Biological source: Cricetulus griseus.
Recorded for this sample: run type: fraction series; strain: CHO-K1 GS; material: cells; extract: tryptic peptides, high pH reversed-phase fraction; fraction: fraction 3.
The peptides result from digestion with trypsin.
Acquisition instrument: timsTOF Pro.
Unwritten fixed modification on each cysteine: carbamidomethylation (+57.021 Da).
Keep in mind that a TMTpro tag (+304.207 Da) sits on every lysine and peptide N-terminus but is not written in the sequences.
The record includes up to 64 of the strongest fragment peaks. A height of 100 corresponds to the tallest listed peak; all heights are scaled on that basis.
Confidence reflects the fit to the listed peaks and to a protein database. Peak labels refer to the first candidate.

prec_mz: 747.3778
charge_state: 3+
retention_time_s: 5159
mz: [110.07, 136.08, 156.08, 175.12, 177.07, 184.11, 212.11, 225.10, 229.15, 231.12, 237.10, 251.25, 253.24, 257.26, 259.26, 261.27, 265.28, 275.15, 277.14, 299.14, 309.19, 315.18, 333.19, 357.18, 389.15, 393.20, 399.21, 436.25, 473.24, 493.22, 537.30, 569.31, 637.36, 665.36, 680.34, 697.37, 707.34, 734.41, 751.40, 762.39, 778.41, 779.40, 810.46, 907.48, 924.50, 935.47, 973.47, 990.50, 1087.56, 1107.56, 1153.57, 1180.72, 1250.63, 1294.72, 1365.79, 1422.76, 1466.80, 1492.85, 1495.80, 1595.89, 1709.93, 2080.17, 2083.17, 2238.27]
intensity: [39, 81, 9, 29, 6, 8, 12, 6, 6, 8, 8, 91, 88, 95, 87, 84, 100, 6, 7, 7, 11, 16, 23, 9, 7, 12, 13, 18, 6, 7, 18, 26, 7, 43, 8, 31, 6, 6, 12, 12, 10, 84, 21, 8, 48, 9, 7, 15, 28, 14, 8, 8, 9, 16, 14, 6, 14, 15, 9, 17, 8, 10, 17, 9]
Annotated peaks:
ion	m/z
H immonium	110.07
Y immonium	136.08
y1	175.12
y3	399.21
b1	436.25
b2	537.30
y5	569.31
a3	637.36
b3	665.36
y6-NH3	680.34
y6	697.37
a4	751.40
b4-NH3	762.39
b4	779.40
y7	810.46
y8-NH3	907.48
y8	924.50
b6-NH3	973.47
b6	990.50
y9	1087.56
b7	1153.57
y10	1250.63
Rank 1: MTQNPNYYNLQGISHR (99%)
Mods: only the fixed ones; Monoisotopic mass: 2239.1129 Da; Bond coverage: 12 of 15; Protein: U5 small nuclear ribonucleoprotein 200 kDa helicase (Snrnp200, A0A8C2MZ99); Residues: 1764-1779; Protein's organism: Cricetulus griseus; Neutral mass: 2239.112 Da; Residues whose order the peaks leave open: P5-N6, G12-I13, S14-H15